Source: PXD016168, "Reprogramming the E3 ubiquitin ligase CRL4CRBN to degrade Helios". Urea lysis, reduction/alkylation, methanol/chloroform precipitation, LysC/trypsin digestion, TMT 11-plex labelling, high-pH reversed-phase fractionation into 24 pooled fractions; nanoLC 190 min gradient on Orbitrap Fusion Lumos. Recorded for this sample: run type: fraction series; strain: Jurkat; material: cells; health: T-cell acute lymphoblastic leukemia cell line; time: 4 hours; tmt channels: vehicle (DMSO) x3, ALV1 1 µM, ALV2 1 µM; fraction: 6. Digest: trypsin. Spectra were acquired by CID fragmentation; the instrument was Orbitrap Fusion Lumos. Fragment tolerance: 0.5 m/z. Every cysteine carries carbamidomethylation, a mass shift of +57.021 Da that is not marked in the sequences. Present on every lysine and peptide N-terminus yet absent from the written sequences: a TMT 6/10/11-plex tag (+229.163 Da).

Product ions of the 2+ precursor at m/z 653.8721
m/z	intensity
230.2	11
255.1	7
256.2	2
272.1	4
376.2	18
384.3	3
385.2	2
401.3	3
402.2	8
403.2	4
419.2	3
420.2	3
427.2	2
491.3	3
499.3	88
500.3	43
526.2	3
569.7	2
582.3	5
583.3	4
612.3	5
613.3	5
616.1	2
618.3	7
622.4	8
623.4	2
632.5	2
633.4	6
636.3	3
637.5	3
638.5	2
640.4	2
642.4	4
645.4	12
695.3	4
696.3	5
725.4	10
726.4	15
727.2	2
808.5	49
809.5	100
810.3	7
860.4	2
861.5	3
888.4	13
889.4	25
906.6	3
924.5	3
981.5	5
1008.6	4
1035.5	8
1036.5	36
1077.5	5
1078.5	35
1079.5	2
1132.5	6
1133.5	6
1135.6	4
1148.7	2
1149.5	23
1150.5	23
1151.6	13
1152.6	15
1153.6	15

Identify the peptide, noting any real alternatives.
  PGDLLYFPR (prob. 99%)

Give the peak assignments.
{"y2-17": 255.1, "y2": 272.1, "b2": 384.3, "y3-17": 402.2, "y3": 419.2, "b3": 499.3, "y4": 582.3, "b4": 612.3, "y5": 695.3, "b5": 725.4, "y6": 808.5, "b6": 888.4, "b7": 1035.5, "b8": 1132.5}

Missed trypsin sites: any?
Count: 0.